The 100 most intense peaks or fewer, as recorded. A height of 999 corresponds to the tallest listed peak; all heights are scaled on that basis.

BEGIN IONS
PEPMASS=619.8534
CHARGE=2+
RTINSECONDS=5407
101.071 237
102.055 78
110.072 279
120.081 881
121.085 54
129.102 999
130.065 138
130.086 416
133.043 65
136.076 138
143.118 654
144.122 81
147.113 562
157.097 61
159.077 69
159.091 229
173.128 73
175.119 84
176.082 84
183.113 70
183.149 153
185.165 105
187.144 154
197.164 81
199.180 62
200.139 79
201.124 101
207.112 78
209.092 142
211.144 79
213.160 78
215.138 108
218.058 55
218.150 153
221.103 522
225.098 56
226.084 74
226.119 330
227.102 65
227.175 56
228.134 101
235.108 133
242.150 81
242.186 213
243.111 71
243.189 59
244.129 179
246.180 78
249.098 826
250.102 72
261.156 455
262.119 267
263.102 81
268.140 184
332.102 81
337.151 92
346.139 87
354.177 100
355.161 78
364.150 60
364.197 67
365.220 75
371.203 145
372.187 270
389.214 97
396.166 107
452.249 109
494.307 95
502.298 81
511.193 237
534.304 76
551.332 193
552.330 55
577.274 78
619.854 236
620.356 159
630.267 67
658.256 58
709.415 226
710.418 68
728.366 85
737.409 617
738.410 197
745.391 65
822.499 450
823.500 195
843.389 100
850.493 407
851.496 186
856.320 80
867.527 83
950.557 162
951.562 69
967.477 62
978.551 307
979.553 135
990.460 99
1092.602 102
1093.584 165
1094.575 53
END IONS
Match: [Gln->pyro-Glu]-QRLLGWIQNK (confidence 0.99)
Elemental formula: C57H91N17O14 | Monoisotopic mass: 1237.6931 Da | Precursor error: -0.7 ppm | Share of listed intensity explained: 46% | Backbone bonds with an ion: 7 of 9 | Neutral mass: 1237.692 Da
Assigned peaks:
  101.07 imm. Q
  129.10 y1-H2O+
  130.09 y1-NH3+
  147.11 y1+
  159.09 imm. W
  244.13 y2-NH3+
  261.16 y2+
  268.14 b2+
  364.20 b3-NH3+
  371.20 y3-H2O+
  372.19 y3-NH3+
  389.21 y3+
  494.31 b4+
  502.30 y4+
  534.30 b5-NH3+
  551.33 b5+
  552.33 b5+ isotope
  619.85 prec++
  620.36 prec++ isotope
  709.42 a6+
  710.42 a6+ isotope
  728.37 y6-NH3+
  737.41 b6+
  738.41 b6+ isotope
  822.50 a7+
  823.50 a7+ isotope
  850.49 b7+
  851.50 b7+ isotope
  950.56 a8+
  951.56 a8+ isotope
  978.55 b8+
  979.55 b8+ isotope
  1092.60 b9+

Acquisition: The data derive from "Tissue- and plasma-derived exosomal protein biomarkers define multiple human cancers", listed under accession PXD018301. Organisms in this study: Homo sapiens and Mus musculus. The sample: strain: Pan02 (pancreatic cancer cell line); material: exosomes from cell culture supernatant; extract: sequential ultracentrifugation, tryptic digest. Enzymatic digestion was performed using trypsin. Precursors were fragmented using HCD.